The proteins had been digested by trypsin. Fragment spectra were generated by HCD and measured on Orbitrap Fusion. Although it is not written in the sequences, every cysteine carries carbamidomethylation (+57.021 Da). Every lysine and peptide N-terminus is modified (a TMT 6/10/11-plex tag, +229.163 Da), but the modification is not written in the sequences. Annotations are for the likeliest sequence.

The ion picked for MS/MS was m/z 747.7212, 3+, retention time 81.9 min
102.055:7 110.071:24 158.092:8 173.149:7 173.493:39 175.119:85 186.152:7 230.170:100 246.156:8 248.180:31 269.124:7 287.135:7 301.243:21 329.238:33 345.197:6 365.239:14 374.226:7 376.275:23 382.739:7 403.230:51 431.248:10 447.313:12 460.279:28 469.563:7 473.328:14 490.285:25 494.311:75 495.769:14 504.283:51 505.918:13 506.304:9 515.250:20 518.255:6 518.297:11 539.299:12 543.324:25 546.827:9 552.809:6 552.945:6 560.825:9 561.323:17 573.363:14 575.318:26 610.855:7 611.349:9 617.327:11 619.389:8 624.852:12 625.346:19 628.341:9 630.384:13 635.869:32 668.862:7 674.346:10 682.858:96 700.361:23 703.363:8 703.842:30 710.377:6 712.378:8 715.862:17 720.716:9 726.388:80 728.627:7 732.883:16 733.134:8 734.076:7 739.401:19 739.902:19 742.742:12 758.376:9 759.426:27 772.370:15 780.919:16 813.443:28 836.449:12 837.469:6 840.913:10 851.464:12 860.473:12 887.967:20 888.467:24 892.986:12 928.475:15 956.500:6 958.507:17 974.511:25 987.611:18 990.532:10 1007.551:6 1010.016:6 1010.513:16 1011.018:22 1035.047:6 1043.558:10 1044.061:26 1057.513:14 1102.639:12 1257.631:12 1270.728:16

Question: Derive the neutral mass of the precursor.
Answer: Applying (m/z − 1.00728) × 3 yields 2240.142 Da.

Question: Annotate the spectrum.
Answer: 175.119 [y1]; 403.230 [y3]; 518.255 [y4]; 617.327 [y5]; 382.739 [b4^2+]; 1007.551 [b6]; 504.283 [b6^2+]; 560.825 [b7^2+]; 625.346 [b8^2+]; 682.858 [b9^2+]; 739.401 [b10^2+]; 158.092 [y1-NH3]; 287.135 [y2-NH3]; 700.361 [y6-CH4SO]; 813.443 [y7-CH4SO]; 928.475 [y8-CH4SO]; 1057.513 [y9-CH4SO]; 506.304 [b2-NH3]; 619.389 [b3-NH3]; 374.226 [b4-NH3^2+]; 431.248 [b5-NH3^2+]; 990.532 [b6-NH3]; 495.769 [b6-NH3^2+]; 1102.639 [b7-H2O]; 674.346 [b9-NH3^2+]; 726.388 [precursor-CH4SO^3+]; 102.055 [E immonium]; 110.071 [H immonium]; 230.170 [intact tag]; 739.902 [b10^2+ 13C]

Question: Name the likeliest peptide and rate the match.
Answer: HRLQNEIEDLM(+15.99)VDVER
Confidence: almost certain, 99%
Could also be: none in contention